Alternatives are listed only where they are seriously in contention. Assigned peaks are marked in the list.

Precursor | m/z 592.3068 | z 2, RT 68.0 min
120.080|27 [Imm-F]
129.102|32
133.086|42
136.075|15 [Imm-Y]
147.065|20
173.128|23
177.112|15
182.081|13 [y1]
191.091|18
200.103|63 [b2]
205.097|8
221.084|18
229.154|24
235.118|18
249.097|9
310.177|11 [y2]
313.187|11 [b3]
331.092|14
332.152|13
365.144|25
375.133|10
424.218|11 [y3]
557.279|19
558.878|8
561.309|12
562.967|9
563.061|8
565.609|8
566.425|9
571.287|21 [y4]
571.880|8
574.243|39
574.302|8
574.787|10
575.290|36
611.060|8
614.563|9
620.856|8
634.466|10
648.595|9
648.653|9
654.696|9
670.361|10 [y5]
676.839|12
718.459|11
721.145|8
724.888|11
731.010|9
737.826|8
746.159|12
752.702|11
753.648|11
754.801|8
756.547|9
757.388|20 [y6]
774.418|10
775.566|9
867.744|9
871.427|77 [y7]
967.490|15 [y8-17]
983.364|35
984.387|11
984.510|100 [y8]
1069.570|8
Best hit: AQINSVFNKY
Match confidence: 99%
Formula: C54H82N14O16
Share of listed intensity explained: 36%
Backbone bonds with an ion: 8 of 9
Source protein: U3 small nucleolar RNA-associated protein 25 homolog (UTP25, Q68CQ4)
Species: Homo sapiens
Precursor neutral mass: 1182.599 Da

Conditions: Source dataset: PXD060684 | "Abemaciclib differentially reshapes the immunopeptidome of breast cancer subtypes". Sample origin: Homo sapiens. The study examines how the CDK4/6 inhibitor abemaciclib remodels the MHC class I immunopeptidome of breast cancer cells. This dataset covers HR+ CAMA-1 cells treated with abemaciclib or DMSO vehicle, with MHC-I associated peptides analysed by label-free LC-MS/MS. Sample conditions: strain: CAMA-1; material: cell line; health: breast adenocarcinoma (HR+); treatment: abemaciclib. Digestion: none; peptides measured without protease treatment. Instrument = LTQ FT.